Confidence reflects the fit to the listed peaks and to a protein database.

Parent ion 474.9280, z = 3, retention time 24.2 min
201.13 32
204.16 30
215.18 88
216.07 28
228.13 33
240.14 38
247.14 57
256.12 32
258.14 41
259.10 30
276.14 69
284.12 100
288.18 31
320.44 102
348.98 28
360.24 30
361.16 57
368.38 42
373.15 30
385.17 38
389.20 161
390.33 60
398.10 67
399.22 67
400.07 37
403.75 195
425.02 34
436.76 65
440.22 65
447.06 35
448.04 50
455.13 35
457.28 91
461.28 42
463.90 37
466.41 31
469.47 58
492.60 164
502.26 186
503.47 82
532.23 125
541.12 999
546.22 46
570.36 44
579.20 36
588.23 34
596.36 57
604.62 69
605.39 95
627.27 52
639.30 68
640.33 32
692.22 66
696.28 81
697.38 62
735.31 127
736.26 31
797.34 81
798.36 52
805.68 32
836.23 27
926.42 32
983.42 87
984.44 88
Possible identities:
- DVKPGETGHLLTR, 0.99
Mods: none | Chemical formula: C61H103N19O20 | Mass error: -0.4 ppm | Share of listed intensity explained: 55% | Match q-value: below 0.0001 | Protein's organism: Bacillus subtilis | Neutral mass: 1421.762 Da | Order not shown by the fragments: D1-V2, T12-R13
Interpreted peaks: {"y2 +TR": 276.14, "y3 +L": 389.20, "y4 +L": 502.26, "y5 +H": 639.30, "y5++": 320.44, "y6 +G": 696.28, "y7 +T": 797.34, "y8 +E": 926.42, "y9 +G": 983.42, "y9++": 492.60, "y10++ +P": 541.12, "y11+++ +K": 403.75, "b2 +DV": 215.18, "b4 +KP": 440.22, "b9++": 461.28, "y10-NH3++ or y10-H2O++": 532.23, "y3 M+1": 390.33, "y5 M+1": 640.33, "y7 M+1": 798.36}

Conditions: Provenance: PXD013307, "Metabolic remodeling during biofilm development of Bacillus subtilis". Biological source: Bacillus subtilis subsp. subtilis NCIB 3610 = ATCC 6051 = DSM 10. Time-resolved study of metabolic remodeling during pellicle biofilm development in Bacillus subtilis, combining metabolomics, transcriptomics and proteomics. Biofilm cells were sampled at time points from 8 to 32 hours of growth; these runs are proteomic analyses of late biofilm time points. Recorded for this sample: strain: NCIB 3610; material: pellicle biofilm cells; time: 32 h. For digestion, trypsin was used. The fragments were produced by HCD. Expect fragment mass errors of up to 0.5 m/z.